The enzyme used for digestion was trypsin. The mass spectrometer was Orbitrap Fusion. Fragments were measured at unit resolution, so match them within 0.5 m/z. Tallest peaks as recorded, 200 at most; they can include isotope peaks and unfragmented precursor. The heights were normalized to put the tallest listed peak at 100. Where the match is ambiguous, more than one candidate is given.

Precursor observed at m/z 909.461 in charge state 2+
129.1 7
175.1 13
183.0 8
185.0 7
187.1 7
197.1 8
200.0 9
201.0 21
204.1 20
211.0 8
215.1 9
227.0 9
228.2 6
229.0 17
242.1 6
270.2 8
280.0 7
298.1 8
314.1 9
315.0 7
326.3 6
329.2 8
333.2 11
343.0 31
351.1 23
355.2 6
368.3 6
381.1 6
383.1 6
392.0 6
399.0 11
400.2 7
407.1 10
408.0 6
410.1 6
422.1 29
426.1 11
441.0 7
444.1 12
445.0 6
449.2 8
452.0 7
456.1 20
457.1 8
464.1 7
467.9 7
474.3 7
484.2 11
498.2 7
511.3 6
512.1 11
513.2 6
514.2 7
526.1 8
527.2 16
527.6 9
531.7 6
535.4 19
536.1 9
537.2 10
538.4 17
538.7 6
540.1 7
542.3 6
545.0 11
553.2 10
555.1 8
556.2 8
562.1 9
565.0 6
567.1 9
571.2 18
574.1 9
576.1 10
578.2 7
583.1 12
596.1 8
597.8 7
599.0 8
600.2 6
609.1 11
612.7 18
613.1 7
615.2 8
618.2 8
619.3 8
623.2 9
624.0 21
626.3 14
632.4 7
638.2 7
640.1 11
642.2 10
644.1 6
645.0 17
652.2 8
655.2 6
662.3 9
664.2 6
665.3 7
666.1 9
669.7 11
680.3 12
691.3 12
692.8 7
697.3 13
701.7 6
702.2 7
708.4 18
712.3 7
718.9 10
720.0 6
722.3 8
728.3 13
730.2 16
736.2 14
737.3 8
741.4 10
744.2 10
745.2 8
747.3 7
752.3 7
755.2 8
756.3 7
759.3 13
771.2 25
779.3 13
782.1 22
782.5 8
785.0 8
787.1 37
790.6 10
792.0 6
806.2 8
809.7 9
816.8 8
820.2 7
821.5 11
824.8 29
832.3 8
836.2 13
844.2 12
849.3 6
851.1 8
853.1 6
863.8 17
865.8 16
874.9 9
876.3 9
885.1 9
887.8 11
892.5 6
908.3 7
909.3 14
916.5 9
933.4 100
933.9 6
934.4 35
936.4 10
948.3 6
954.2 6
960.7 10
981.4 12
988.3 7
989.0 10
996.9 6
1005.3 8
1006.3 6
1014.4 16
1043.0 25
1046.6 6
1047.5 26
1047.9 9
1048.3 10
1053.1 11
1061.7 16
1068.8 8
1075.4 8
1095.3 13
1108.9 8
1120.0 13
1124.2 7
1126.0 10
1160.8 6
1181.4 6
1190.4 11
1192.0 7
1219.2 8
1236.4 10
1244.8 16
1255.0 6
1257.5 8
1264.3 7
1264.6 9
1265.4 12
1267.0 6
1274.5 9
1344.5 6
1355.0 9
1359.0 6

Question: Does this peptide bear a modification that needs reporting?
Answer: No, none to report.

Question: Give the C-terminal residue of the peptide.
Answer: It is lysine (K).

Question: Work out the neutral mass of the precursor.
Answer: Applying (m/z − 1.00728) × 2 yields 1816.907 Da.

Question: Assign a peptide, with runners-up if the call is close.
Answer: ITTPMNLNPGDEIAFGK (99%)

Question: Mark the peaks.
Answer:
- 933.4: y9
- 422.1: y4
- 1047.5: y10
- 351.1: y3
- 204.1: y2
- 535.4: y5
- 779.3: y7
- 1274.5: y12
- 215.1: b2
- 1257.5: y12-NH3
- 526.1: b5-H2O
- 298.1: b3-H2O
- 197.1: b2-H2O
- 664.2: y6

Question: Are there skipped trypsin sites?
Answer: It has none.

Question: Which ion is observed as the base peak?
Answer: m/z 933.4 represents y9, namely the last 9 residues (PGDEIAFGK), charge 1+.